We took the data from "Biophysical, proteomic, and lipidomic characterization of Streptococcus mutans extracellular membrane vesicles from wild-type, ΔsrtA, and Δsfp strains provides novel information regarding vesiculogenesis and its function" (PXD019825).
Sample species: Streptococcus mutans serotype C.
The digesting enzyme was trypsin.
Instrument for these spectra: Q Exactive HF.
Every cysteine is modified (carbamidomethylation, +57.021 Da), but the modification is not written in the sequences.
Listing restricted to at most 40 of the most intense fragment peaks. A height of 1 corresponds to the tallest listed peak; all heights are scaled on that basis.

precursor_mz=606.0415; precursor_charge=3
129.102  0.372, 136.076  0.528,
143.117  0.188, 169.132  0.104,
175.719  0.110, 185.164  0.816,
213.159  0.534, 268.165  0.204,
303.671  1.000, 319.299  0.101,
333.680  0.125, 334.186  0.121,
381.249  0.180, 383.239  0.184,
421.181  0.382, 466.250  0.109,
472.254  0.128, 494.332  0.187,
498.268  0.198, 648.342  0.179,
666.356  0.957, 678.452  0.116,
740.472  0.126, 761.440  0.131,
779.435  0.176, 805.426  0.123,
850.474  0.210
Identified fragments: 383.24 is y3 +HVK; 498.27 is y4 +N[Deamidated]; 666.36 is y6 +PA; 333.68 is y6²⁺; 779.44 is y7 +L; 850.47 is y8 +A; 213.16 is b2 +IV; 740.47 is b7; 129.10 is y1-H2O; 185.16 is a2; 268.17 is PVA internal; 381.25 is PVAL internal; 421.18 is PAN[Deamidated]H internal; 494.33 is PVALL internal
Interpretation: IVFPVALLLALPAN[Deamidated]HVK, good
Chemical formula: C89H146N20O20 | Calculated monoisotopic mass: 1815.1022 Da | Mass error: +0.2 ppm | Matched intensity: 61% | Cleavages seen: 7 of 16 | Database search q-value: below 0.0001 | Source protein: PTS mannose/fructose/sorbose transporter subunit IIC (IGS65_009090, A0AAX1K234) | Location: 153-169 | Taxon: Streptococcus mutans | Precursor neutral mass: 1815.103 Da | Residues the ladder does not order: I1-V2, F3-L7, P12-A13, H15-K17